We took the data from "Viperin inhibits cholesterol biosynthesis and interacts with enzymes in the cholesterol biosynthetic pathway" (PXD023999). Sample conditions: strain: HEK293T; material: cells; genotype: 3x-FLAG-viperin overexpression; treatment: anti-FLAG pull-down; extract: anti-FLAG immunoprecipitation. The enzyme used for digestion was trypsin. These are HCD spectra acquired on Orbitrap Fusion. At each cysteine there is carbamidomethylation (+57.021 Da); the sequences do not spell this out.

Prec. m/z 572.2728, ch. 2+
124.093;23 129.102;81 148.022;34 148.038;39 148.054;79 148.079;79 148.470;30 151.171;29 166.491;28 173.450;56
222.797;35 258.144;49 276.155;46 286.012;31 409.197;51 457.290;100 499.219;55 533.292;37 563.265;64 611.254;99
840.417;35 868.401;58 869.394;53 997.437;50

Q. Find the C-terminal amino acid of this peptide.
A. K (lysine).

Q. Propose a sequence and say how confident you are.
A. RHDSDKEEK, fairly high

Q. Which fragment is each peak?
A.
611.254  b5
129.102  y1-H2O
563.265  precursor-H2O^2+
868.401  b7
499.219  b8^2+
409.197  b3
997.437  b8
258.144  y2-H2O
276.155  y2
533.292  y4

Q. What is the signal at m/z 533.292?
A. For m/z 533.292, the assignment is y4: the last 4 residues (KEEK), charge 1+.

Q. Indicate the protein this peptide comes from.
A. M-phase phosphoprotein 8 (MPHOSPH8, Q99549), residues 422 to 430.